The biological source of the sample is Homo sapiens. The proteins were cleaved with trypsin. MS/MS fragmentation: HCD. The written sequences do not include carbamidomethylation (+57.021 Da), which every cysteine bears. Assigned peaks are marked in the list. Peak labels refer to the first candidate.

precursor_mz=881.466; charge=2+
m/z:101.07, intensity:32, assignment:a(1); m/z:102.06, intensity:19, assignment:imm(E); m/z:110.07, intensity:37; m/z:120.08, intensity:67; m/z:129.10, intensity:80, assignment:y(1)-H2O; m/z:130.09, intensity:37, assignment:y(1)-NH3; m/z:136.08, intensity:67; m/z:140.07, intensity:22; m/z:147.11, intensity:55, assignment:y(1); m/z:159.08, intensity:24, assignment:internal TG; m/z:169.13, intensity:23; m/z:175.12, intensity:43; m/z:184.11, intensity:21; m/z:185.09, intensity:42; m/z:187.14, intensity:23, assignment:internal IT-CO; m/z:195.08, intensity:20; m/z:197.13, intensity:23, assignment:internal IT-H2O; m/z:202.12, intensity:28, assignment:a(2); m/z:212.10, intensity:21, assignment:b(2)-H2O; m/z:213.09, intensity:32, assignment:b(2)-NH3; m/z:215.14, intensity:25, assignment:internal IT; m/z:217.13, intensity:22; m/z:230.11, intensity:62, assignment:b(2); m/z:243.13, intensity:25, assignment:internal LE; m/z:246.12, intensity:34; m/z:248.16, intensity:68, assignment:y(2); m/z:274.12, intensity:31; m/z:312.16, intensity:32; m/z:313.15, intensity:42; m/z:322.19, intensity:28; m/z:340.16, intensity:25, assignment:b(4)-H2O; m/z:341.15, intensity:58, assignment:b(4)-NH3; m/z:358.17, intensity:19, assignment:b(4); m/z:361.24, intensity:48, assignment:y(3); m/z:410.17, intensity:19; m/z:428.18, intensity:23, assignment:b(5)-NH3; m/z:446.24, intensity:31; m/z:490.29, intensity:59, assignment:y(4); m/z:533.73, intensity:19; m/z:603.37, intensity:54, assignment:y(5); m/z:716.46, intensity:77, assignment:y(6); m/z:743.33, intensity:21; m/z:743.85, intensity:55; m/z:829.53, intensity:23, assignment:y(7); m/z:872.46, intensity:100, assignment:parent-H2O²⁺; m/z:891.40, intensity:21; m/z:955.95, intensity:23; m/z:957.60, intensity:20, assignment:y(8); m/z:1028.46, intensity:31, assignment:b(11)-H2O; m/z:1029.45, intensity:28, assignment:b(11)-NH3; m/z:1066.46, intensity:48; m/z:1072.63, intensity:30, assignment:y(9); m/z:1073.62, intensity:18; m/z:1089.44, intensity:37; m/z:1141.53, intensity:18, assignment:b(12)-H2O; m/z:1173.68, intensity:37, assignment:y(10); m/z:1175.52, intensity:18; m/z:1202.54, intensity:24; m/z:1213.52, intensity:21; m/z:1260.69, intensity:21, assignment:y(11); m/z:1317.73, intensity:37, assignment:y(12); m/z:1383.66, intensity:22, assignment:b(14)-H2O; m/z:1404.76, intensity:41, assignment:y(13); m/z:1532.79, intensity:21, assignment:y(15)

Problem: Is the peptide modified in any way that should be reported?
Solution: No, none.

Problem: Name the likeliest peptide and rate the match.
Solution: QTGASGSTDQILLEITK - 0.99

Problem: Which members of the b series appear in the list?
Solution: b2 and b4.